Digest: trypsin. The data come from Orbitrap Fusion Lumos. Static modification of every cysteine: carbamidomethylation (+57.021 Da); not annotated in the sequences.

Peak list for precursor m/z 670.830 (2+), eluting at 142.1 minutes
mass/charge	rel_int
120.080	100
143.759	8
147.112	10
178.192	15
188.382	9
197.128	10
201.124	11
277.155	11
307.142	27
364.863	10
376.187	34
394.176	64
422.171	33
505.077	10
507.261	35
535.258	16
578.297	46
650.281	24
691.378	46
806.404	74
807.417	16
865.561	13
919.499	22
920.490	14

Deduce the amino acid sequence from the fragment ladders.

The 2+ precursor ion, m/z 670.830, has neutral mass 1339.645 Da.

y-ion series, C-terminus onward, starting at 19.018 (water plus a proton):
y1 147.112: +128.094 = K
y2 307.142: +160.030 = C(+57.02)
y3 394.176: +87.034 = S
y4 507.261: +113.085 = L/I
y5 578.297: +71.036 = A
y6 691.378: +113.081 = L/I
y7 806.404: +115.026 = D
y8 919.499: +113.095 = L/I
From the last y ion to the whole peptide (MH+): 421.15 = a gap that this step does not resolve

b series, read from the N-terminus, starting from a proton (1.007):
b? 422.171: +421.164 = a gap that this step does not resolve
b? 535.258: +113.087 = L/I
b? 650.281: +115.023 = D

Putting the steps together: [gap 421.164]LDLALSCK. This is not a full sequence. L = Leu or Ile.

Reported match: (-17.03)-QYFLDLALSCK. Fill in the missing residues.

- (-17.03)-QYF: calculated 421.164, observed 421.164
The peptide's calculated mass is 1339.648 Da.

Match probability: 99%
Identified fragments:
  147.112 y1+
  307.142 y2+
  394.176 y3+
  507.261 y4+
  578.297 y5+
  691.378 y6+
  806.404 y7+
  919.499 y8+
  422.171 b3+
  535.258 b4+
  650.281 b5+
  201.124 int LS
  376.187 int FLD
  120.080 imm. F